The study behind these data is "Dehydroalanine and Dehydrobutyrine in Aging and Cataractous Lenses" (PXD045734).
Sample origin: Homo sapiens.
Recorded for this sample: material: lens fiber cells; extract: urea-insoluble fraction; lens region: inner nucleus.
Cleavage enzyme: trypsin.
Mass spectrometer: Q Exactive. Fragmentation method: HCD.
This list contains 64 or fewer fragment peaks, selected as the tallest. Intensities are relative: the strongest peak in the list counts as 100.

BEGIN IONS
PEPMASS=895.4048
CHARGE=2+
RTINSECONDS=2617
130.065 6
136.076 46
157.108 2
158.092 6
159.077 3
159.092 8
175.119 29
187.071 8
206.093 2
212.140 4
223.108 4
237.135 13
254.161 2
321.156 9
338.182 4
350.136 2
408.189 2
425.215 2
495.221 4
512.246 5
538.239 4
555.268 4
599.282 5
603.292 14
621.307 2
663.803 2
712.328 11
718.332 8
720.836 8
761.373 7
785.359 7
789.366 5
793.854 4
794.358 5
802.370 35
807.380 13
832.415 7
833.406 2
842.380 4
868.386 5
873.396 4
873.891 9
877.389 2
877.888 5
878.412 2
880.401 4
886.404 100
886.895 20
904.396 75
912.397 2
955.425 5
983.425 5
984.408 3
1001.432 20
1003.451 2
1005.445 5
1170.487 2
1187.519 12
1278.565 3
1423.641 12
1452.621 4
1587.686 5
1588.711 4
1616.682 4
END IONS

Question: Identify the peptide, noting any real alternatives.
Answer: GEYPRWN(deam)TWSSSYR
ID confidence: confident, 99%

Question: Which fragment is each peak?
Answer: 136.076 = Y immonium | 157.108 = y1-H2O | 158.092 = y1-NH3 | 159.077 = a2 | 159.092 = W immonium | 175.119 = y1 | 187.071 = b2 | 254.161 = internal PR | 321.156 = y2-NH3 | 338.182 = y2 | 350.136 = b3 | 408.189 = y3-NH3 | 425.215 = y3 | 495.221 = y4-NH3 | 512.246 = y4 | 555.268 = internal PRWN(deam) | 599.282 = y5 | 603.292 = b5 | 663.803 = y10-NH3++ | 712.328 = y11-NH3++ | 720.836 = y11++ | 761.373 = a6 | 785.359 = y6 | 789.366 = b6 | 793.854 = y12-NH3++ | 794.358 = y12-NH3++ iso1 | 802.370 = y12++ | 868.386 = y7-H2O | 886.404 = y7 | 886.895 = precursor-NH3++ | 904.396 = b7 | 983.425 = y8-H2O | 984.408 = y8-NH3 | 1001.432 = y8 | 1005.445 = b8 | 1170.487 = y9-NH3 | 1187.519 = y9 | 1278.565 = b10 | 1423.641 = y11-NH3 | 1452.621 = b12

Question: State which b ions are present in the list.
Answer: b2, b3, b5, b6, b7, b8, b10 and b12.

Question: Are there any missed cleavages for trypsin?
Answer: Missed cleavage count: 1; located after R5.